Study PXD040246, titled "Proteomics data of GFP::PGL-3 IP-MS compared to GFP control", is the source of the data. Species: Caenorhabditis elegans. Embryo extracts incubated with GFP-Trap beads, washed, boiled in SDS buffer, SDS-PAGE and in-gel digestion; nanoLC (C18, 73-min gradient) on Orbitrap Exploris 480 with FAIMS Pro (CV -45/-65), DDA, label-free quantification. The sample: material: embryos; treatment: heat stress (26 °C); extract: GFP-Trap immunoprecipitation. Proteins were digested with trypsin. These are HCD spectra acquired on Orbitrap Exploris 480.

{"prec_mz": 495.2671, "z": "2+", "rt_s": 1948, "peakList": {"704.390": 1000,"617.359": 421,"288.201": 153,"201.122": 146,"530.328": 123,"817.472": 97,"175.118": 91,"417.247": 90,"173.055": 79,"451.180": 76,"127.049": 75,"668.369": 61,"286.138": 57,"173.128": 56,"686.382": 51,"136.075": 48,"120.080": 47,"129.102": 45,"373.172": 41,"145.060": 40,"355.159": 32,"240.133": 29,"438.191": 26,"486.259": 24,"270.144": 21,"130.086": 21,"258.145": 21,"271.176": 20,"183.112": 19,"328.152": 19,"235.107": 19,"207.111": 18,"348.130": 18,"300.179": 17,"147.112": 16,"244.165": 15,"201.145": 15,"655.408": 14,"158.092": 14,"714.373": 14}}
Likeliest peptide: GDISSIELR 99%
Precursor mass error: +0.7 ppm; Explained intensity: 81%; Cleavages seen: 7 of 8; From protein: Succinate dehydrogenase [ubiquinone] flavoprotein subunit, mitochondrial (sdha-2, O44954); Order not shown by the fragments: G1-D2
What each peak is: [(145.060, "a2"), (158.092, "y1-NH3"), (173.055, "b2"), (173.128, "internal-IS-CO"), (175.118, "y1"), (183.112, "internal-IS-H2O"), (201.122, "internal-IS"), (258.145, "a3"), (271.176, "y2-NH3"), (286.138, "b3"), (288.201, "y2"), (300.179, "y5-H2O++"), (355.159, "b4-H2O"), (373.172, "b4"), (417.247, "y3"), (486.259, "precursor-H2O++"), (530.328, "y4"), (617.359, "y5"), (686.382, "y6-H2O"), (704.390, "y6"), (817.472, "y7")]